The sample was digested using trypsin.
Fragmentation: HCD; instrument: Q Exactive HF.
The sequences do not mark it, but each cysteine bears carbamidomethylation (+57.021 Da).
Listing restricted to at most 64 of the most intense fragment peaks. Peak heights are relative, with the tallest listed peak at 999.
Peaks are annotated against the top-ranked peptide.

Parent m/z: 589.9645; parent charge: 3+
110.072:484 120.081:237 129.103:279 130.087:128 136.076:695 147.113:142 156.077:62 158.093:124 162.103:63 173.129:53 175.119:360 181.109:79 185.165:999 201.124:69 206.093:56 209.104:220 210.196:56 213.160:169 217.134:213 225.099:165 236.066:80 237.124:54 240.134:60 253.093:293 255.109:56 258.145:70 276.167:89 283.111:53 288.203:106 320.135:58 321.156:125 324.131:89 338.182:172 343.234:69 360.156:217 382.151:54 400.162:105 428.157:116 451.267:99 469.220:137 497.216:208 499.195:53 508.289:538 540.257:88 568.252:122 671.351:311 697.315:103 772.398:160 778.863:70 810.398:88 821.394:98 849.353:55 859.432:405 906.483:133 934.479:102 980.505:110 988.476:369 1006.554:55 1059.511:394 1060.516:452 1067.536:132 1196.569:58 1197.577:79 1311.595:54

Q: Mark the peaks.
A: 110.072: imm(H), 120.081: imm(F), 136.076: imm(Y), 158.093: y1-NH3, 175.119: y1, 181.109: internal HA-CO, 185.165: a2, 209.104: internal HA, 213.160: b2, 225.099: internal DH-CO, 253.093: internal DH, 321.156: y2-NH3, 324.131: internal DHA, 338.182: y2, 360.156: internal PFD, 400.162: internal FDH, 451.267: y3, 497.216: internal PFDH, 508.289: y4, 540.257: b10-H2O++, 568.252: internal PFDHA, 671.351: y5, 772.398: y6, 859.432: y7, 988.476: y8, 1059.511: y9, 1060.516: y9 M+1, 1196.569: y10, 1197.577: y10 M+1, 1311.595: y11

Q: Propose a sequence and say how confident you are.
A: LVPFDHAESTYGLYR (confidence 0.99)
Probable second peptide in the scan: ISGLIYEETR [z=2] - 201.124: b2, 258.145: b3, 276.167: y2, 697.315: y5, 810.398: y6, 980.505: y8, 1067.536: y9